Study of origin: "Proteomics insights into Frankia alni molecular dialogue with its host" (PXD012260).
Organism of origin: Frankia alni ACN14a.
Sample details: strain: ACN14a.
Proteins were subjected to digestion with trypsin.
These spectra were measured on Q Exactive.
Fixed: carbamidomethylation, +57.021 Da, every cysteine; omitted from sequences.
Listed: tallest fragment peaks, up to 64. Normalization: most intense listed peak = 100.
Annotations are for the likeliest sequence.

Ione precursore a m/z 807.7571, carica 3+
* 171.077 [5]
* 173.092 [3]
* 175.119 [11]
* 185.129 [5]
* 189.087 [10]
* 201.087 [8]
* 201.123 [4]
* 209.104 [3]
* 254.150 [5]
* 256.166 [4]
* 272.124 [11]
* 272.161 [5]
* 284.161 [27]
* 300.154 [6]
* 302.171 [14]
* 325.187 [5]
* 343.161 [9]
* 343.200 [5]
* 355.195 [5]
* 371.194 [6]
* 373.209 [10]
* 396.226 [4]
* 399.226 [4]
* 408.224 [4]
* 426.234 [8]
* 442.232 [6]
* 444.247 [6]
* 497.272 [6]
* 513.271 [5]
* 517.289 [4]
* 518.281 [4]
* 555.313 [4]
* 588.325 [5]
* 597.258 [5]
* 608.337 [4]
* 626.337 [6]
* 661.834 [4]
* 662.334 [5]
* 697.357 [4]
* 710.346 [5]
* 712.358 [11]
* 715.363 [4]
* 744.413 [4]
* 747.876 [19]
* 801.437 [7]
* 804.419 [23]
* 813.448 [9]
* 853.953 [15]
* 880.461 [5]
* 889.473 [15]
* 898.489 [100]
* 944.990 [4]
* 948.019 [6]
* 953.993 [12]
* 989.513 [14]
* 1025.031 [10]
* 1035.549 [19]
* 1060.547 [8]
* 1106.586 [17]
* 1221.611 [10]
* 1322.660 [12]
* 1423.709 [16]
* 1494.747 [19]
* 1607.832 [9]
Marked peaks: 175.12: y1 +R, 517.29: y4 +GWV, 588.33: y5 +A, 744.41: y7 +GV, 801.44: y8 +G, 898.49: y9 +P, 1035.55: y10 +H, 518.28: y10++, 1106.59: y11 +A, 1221.61: y12 +D, 1322.66: y13 +T, 661.83: y13++, 1423.71: y14 +T, 712.36: y14++, 1494.75: y15 +A, 747.88: y15++, 1607.83: y16 +I, 804.42: y16++, 853.95: y17++ +V, 889.47: y18++ +A, 953.99: y19++ +E, 989.51: y20++ +A, 1025.03: y21++ +A, 1060.55: y22++ +A, 189.09: b2 +TS, 302.17: b3 +L, 373.21: b4 +A, 444.25: b5 +A, 715.36: b8 +AEA, 880.46: y18-H2O++, 944.99: y19-H2O++, 171.08: b2-H2O, 284.16: b3-H2O, 355.20: b4-H2O, 426.23: b5-H2O, 497.27: b6-H2O, 697.36: b8-H2O, 173.09: internal-AT, 185.13: internal-LA, 201.09: internal-AE, 201.12: internal-SL, 209.10: internal-AH, 254.15: internal-SLA-H2O, 256.17: internal-LAA, 272.12: internal-AAE, 272.16: internal-SLA, 300.15: internal-EAV, 343.16: internal-AAAE, 343.20: internal-SLAA, 371.19: internal-AEAV, 662.33: y13++ M+1
Matches:
  TSLAAAEAVIATTDAHPGGVAGWVR, probability 99%
Monoisotopic mass: 2420.2448 Da; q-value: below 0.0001; Protein match: Tyrosine specific protein phosphatase (FRAAL1993, Q0RP91); Observed mass: 2420.249 Da